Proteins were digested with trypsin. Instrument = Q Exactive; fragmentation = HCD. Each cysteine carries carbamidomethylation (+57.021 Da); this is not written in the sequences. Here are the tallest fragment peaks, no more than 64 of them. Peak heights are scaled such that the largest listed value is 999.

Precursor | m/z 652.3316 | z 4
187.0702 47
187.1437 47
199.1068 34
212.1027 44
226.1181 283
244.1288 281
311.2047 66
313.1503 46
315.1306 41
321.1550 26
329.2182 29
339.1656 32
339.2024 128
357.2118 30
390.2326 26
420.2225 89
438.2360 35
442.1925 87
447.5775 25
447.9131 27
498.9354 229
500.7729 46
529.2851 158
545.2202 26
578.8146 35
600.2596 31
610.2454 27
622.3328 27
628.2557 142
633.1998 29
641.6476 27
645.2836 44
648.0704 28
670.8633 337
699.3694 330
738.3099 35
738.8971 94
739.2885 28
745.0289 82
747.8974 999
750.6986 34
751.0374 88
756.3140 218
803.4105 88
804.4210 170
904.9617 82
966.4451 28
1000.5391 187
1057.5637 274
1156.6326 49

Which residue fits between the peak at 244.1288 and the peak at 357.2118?
For a gap of 113.0830, the match is leucine or isoleucine (L/I), with residue mass 113.0841.

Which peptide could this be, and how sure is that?
AATLPNTEGEQPGPSVGPVGK[+114.0429]DKDK (85%); AATLPNTEGEQPGPSVGPVGKDK[+114.0429]DK (15%)
Same sequence; the site is what is uncertain.

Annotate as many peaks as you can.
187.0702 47 internal-EG
187.1437 47 ?
199.1068 34 ?
212.1027 44 internal-PN
226.1181 283 b3-H2O
244.1288 281 b3
311.2047 66 ?
313.1503 46 internal-PNT
315.1306 41 internal-GEQ
321.1550 26 ?
329.2182 29 a4
339.1656 32 internal-PGPS
339.2024 128 b4-H2O
357.2118 30 b4
390.2326 26 y3
420.2225 89 ?
438.2360 35 internal-PGPSV
442.1925 87 internal-PNTE
447.5775 25 y12³⁺
447.9131 27 y12³⁺ iso1
498.9354 229 y14³⁺
500.7729 46 y8²⁺
529.2851 158 y9²⁺
545.2202 26 ?
578.8146 35 y10²⁺
600.2596 31 ?
610.2454 27 ?
622.3328 27 y11²⁺
628.2557 142 internal-PNTEGE
633.1998 29 ?
641.6476 27 ?
645.2836 44 ?
648.0704 28 prec-NH3⁴⁺
670.8633 337 y12²⁺
699.3694 330 y13²⁺
738.3099 35 ?
738.8971 94 y14-H2O²⁺
739.2885 28 ?
745.0289 82 ?
747.8974 999 y14²⁺
750.6986 34 y21³⁺
751.0374 88 y21³⁺ iso1
756.3140 218 ?
803.4105 88 y15-NH3²⁺
804.4210 170 y6
904.9617 82 y17²⁺
966.4451 28 b10-H2O
1000.5391 187 y8
1057.5637 274 y9
1156.6326 49 y10

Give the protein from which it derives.
Nitric oxide synthase-interacting protein (Nosip, Q9D6T0), residues 133 to 157.